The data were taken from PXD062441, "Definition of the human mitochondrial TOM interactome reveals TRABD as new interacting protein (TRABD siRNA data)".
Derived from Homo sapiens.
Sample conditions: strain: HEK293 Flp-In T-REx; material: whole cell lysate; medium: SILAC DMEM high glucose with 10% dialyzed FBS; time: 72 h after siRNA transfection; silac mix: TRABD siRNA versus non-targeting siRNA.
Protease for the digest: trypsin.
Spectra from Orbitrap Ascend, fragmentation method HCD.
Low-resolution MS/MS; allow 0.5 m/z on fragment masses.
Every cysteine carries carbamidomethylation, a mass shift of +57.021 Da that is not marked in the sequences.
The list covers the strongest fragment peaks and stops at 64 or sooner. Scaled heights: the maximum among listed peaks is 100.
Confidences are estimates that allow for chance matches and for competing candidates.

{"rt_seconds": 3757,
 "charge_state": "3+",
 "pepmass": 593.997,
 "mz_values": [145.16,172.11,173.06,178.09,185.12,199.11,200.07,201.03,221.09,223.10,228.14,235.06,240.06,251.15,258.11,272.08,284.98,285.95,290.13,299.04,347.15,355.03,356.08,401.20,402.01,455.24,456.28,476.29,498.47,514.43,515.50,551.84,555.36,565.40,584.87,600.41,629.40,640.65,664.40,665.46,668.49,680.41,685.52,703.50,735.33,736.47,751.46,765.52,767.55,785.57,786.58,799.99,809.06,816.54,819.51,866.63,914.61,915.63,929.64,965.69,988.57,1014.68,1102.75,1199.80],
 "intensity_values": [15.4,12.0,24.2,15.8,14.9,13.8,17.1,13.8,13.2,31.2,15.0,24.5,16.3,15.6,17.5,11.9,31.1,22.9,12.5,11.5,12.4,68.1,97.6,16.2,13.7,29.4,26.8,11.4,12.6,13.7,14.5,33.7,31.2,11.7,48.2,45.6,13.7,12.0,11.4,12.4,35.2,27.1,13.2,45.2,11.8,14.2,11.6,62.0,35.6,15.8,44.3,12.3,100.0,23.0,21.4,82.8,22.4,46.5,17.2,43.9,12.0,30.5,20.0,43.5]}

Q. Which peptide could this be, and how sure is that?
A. YSGLCPHVVVLVATVR[+10.0083]
Probability: 99%
Runners-up: n/a

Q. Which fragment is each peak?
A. 185.12 is y_1, 456.28 is y_4, 555.36 is y_5, 668.49 is y_6, 767.55 is y_7, 866.63 is y_8, 965.69 is y_9, 1102.75 is y_10, 551.84 is y_10++, 1199.80 is y_11, 600.41 is y_11++, 680.41 is y_12++, 765.52 is y_14++, 809.06 is y_15++, 251.15 is b_2, 914.61 is b_8, 799.99 is y_15-H2O++, 290.13 is b_3-H2O, 498.47 is b_9-H2O++, 223.10 is a_2

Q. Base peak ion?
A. For m/z 809.06, the assignment is y_15++: the last 15 residues (SGLCPHVVVLVATVR), charge 2+.